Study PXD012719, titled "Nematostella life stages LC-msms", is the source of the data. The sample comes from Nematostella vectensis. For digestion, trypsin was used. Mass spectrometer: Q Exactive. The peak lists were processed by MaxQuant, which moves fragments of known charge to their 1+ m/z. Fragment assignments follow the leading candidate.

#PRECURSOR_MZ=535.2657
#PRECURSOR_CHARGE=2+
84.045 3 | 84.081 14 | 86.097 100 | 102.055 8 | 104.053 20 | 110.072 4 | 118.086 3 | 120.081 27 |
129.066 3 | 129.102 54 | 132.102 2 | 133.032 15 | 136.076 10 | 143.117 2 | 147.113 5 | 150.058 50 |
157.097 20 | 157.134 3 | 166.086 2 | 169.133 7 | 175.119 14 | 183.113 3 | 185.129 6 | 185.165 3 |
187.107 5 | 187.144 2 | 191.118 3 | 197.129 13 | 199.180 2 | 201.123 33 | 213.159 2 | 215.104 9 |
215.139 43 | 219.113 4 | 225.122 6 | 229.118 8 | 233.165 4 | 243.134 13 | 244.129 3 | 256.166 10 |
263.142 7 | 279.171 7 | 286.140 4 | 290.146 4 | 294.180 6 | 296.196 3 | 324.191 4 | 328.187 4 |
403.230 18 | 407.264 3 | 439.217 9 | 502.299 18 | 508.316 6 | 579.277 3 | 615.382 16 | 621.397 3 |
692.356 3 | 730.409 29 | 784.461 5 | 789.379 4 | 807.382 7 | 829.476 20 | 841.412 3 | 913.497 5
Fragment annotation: nothing assigned
Sequence: none found